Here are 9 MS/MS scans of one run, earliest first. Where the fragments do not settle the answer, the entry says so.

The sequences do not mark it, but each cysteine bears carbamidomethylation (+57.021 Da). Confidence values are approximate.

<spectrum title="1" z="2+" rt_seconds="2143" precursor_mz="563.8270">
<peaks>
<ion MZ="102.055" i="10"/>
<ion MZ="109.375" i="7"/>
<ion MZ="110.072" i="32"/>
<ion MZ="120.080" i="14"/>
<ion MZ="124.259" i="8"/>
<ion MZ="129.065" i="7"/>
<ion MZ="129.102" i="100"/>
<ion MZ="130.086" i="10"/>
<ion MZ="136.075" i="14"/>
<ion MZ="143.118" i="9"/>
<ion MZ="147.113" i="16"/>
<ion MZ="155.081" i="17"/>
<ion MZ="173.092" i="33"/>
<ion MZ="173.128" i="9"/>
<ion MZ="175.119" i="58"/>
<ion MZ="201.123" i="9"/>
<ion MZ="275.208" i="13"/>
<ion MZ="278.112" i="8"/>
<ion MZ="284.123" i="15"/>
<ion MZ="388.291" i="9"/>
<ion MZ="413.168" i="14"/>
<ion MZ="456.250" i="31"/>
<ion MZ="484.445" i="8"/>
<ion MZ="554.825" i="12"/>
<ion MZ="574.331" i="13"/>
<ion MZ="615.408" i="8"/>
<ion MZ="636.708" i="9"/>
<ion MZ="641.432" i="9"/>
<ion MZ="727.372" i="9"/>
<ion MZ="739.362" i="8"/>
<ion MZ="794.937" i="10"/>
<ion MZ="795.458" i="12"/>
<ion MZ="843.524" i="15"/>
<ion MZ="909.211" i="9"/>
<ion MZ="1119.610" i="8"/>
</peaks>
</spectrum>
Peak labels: y1 = 147.113, y2 = 275.208, y3 = 388.291, y7 = 843.524, b2 = 284.123, b3 = 413.168, b6 = 739.362, y1-H2O = 129.102, y1-NH3 = 130.086, p-H2O^2+ = 554.825, Imm-E = 102.055
Sequence: (+26.02)-EQEVNILKK (prob. 90%)
Bond coverage: 5 of 8
Neutral mass: 1125.639 Da

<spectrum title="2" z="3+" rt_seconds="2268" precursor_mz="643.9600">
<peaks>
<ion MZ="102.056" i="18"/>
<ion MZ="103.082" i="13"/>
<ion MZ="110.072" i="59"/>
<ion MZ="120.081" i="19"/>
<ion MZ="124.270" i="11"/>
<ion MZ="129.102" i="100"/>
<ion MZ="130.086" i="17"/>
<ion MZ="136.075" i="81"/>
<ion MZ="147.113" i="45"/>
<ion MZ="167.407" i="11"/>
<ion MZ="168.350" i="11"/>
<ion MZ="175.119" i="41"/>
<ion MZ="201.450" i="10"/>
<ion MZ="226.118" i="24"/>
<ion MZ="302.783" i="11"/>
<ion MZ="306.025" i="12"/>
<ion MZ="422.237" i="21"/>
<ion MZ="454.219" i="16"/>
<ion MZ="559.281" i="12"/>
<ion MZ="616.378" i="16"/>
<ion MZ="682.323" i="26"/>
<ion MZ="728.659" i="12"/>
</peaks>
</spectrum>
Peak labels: y1 = 147.113, y3 = 422.237, y5 = 682.323, y7^2+ = 454.219, y1-H2O = 129.102, y1-NH3 = 130.086, internal-PQ = 226.118, Imm-E = 102.056, Imm-F = 120.081, Imm-Y = 136.075
Sequence: KSDVEYEN(+0.98)GPQMEFQK (prob. 60%); or KSDVEYENGPQMEFQK picked at isotope +1 (prob. 30%)
Neutral mass: 1928.858 Da

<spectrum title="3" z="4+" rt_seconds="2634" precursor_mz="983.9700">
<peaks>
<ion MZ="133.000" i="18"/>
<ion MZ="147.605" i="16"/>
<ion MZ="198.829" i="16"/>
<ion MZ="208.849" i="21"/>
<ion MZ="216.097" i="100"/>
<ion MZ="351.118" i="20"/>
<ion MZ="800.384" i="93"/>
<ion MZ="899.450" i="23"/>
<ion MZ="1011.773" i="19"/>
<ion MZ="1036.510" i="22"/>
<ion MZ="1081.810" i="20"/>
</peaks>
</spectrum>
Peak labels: y7 = 800.384, y8 = 899.450, y9 = 1036.510, b2 = 216.097
Sequence: SQVSSISGGQSDQGYGSKDELIKDDAEIHVPEEQAAR picked at isotope +2 (prob. 50%)
Neutral mass: 3931.851 Da (M+2 peak)

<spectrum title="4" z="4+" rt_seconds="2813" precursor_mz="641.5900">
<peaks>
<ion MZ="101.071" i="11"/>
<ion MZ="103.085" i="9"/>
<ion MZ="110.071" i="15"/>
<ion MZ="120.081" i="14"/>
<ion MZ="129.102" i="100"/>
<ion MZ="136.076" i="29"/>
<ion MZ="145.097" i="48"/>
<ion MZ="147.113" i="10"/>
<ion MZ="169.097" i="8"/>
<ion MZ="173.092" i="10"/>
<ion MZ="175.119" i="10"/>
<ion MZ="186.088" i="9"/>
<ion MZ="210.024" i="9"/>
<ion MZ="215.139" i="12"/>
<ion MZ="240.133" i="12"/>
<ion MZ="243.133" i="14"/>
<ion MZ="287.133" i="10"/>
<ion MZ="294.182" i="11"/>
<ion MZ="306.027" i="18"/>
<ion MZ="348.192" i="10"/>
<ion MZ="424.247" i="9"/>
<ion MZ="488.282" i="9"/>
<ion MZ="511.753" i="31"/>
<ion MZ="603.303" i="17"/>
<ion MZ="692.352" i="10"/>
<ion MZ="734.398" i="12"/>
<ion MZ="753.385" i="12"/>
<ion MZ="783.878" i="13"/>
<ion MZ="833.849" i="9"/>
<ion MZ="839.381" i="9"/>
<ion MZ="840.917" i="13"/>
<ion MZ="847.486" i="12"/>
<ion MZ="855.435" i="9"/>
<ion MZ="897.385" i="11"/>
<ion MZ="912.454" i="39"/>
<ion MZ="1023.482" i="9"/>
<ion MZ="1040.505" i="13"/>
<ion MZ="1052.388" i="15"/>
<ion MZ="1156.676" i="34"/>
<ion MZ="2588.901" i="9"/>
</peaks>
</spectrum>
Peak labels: y1 = 147.113, y6 = 734.398, y7 = 847.486, y7^2+ = 424.247, y10 = 1156.676, b2 = 173.092, b3 = 287.133, y1-H2O = 129.102, a2 = 145.097, Imm-F = 120.081
Sequence: TANALNSTNFDEKPVIIASCLRK picked at isotope +1 (prob. 75%); or TANALN(+0.98)STNFDEKPVIIASCLRK (prob. 5%); or TANALNSTN(+0.98)FDEKPVIIASCLRK (prob. 5%)
Neutral mass: 2562.331 Da (M+1 peak)

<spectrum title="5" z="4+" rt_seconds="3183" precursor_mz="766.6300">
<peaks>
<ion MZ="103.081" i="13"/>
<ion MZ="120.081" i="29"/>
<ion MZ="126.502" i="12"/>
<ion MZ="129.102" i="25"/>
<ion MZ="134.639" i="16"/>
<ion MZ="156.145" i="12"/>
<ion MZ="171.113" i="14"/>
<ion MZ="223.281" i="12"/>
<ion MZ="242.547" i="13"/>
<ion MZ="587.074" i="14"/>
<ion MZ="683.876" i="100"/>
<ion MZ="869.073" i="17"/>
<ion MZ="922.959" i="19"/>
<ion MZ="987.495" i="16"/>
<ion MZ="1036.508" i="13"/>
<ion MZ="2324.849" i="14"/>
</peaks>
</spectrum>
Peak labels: y11^2+ = 683.876, y15^2+ = 922.959, y17^2+ = 1036.508, b2 = 171.113, y1-H2O = 129.102, Imm-F = 120.081
Sequence: IGTDGTQVAM(+15.99)VQFTDDPRTEFKLNAYK picked at isotope +2 (prob. 45%); or IGTDGTQVAM(+15.99)VQ(+0.98)FTDDPRTEFKLNAYK picked at isotope +1 (prob. 10%)
Neutral mass: 3062.491 Da (M+2 peak)

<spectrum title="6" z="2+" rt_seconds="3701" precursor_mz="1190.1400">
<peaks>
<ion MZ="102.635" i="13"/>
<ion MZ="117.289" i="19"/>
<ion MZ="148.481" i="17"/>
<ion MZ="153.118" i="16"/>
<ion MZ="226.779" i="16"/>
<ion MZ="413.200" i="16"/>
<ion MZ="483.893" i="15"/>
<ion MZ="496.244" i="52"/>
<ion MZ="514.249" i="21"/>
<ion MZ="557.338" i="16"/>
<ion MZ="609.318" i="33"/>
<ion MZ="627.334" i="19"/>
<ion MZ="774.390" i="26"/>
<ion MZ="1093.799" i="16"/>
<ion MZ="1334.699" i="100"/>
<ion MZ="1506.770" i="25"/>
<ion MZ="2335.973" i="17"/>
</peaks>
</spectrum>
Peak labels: y13 = 1334.699, y15 = 1506.770, b4 = 413.200, b5 = 514.249, b6 = 627.334, b7 = 774.390, b5-H2O = 496.244, b6-H2O = 609.318
Sequence: (+26.02)-ISGETIFVTAPHEATAGIIGVNR (prob. 40%)
Neutral mass: 2378.265 Da

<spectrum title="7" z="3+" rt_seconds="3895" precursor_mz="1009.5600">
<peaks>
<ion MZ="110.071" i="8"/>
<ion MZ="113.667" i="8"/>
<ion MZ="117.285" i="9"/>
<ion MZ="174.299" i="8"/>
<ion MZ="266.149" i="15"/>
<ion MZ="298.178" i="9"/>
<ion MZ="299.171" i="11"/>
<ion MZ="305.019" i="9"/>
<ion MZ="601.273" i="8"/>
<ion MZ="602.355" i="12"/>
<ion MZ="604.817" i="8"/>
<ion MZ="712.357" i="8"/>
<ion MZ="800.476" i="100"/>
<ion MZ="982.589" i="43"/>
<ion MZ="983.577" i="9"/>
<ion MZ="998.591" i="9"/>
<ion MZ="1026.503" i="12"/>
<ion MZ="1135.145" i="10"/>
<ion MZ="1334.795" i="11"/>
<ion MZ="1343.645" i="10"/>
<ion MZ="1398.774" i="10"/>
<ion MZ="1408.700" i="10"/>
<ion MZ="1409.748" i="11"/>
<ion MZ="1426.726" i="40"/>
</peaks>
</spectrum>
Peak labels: y6 = 602.355, y10 = 982.589, y14 = 1334.795, y17^2+ = 800.476, b10 = 1026.503, b14 = 1426.726, b12-H2O^2+ = 604.817, b14-H2O = 1408.700, internal-PPA = 266.149, internal-VTP = 298.178
Sequence: MLVARDPAGDISVTPPAPAALPVALPTVASK picked at isotope +1 (prob. 60%)
Neutral mass: 3025.658 Da (M+1 peak)

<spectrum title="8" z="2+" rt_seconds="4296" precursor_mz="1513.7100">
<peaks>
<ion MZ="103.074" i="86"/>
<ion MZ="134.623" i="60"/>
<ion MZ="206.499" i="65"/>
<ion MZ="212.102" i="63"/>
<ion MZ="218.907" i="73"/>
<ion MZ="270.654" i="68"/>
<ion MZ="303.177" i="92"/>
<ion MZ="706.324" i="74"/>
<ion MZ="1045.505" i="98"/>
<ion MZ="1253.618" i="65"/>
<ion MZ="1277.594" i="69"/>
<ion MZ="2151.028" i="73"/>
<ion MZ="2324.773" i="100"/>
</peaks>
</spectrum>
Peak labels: y2 = 303.177, y10 = 1045.505, y12 = 1277.594, b6 = 706.324
Sequence: YM(+15.99)NPAIVAPDGFDIIDMTAGGQINSDQR picked at isotope +1 (prob. 50%); or YMNP(+15.99)AIVAPDGFDIIDMTAGGQINSDQR picked at isotope +1 (prob. 5%)
Neutral mass: 3025.405 Da (M+1 peak)

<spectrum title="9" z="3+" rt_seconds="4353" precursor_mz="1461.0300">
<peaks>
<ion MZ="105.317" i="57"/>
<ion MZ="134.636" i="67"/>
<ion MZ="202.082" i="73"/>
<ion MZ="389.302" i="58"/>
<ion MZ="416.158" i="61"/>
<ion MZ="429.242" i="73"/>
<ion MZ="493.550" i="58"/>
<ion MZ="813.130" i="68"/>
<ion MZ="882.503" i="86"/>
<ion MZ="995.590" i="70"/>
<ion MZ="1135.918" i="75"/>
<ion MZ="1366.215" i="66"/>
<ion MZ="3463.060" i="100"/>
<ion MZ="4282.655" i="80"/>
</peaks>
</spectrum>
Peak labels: y4 = 429.242, y9 = 882.503, y10 = 995.590, b2 = 202.082, b4-H2O = 416.158
Sequence: NSMTFSGPVEDM(+15.99)FGYTVQQYENEEGKWVLIGSPLVGQPK picked at isotope +3 (prob. 45%); or NSMTFSGP(+15.99)VEDMFGYTVQQYENEEGKWVLIGSPLVGQPK picked at isotope +3 (prob. 5%)
Neutral mass: 4380.068 Da (M+3 peak)

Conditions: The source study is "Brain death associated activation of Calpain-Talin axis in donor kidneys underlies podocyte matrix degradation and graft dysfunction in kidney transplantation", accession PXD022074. Sample source (organism): Homo sapiens. Sample details: run type: fraction series; material: kidney cortex biopsy, pooled; fraction: gel slice 05. Protease for the digest: trypsin. The mass spectrometer used for acquisition was Q Exactive HF.